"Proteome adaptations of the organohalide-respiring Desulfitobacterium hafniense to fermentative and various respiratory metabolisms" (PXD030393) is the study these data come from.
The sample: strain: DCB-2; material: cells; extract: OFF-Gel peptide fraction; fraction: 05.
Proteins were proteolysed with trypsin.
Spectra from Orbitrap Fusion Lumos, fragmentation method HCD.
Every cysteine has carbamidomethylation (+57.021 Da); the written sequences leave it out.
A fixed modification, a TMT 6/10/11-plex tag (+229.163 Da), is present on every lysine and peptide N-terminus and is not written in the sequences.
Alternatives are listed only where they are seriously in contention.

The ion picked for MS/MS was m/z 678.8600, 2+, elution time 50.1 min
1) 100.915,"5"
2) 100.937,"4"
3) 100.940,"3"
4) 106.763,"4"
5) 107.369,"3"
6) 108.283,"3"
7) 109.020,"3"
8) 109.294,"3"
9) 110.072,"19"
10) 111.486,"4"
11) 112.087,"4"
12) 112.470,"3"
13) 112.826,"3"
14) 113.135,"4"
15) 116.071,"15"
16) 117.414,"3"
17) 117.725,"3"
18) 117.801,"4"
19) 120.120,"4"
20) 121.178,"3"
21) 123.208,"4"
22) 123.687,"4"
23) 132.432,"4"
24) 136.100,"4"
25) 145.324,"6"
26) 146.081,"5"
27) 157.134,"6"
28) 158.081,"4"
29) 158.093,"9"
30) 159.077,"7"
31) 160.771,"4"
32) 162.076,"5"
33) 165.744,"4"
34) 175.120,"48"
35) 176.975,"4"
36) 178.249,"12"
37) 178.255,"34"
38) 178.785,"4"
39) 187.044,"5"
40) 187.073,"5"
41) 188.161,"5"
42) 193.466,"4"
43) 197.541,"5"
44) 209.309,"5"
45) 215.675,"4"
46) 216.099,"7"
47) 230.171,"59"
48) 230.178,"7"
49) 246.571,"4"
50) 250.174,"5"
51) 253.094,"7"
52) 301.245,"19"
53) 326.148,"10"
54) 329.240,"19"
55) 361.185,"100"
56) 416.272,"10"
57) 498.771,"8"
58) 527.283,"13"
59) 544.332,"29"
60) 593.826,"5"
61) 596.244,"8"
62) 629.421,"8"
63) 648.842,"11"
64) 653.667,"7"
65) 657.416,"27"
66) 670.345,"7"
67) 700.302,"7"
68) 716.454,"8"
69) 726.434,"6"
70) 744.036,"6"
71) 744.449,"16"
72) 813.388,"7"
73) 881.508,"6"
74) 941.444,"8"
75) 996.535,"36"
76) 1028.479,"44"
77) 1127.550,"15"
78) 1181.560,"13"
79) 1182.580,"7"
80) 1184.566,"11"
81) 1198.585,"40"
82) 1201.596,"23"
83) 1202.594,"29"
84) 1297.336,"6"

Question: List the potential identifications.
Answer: {"VSQLSHDGER": 0.99}

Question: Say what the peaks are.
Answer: 175.12 is y1; 361.19 is y3; 700.30 is y6; 813.39 is y7; 941.44 is y8; 1028.48 is y9; 329.24 is b1; 416.27 is b2; 544.33 is b3; 657.42 is b4; 744.45 is b5; 881.51 is b6; 996.54 is b7; 498.77 is b7^2; 527.28 is b8^2; 158.09 is y1-17; 596.24 is y5-17; 726.43 is b5-18; 301.25 is a1; 629.42 is a4; 716.45 is a5; 670.35 is p-17^2; 159.08 is internal GE-28; 187.07 is internal GE; 216.10 is internal SQ; 253.09 is internal HD; 110.07 is Imm-H; 112.09 is Imm-R-17; 230.17 is whole tag

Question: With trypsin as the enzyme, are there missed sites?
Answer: No.

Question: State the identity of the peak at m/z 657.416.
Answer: At m/z 657.416 the ion is b4, which denotes the first 4 residues (VSQL), charge 1+.

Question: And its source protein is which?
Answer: Non-specific serine/threonine protein kinase (Dhaf_2499, B8FUB3), residues 33 to 42.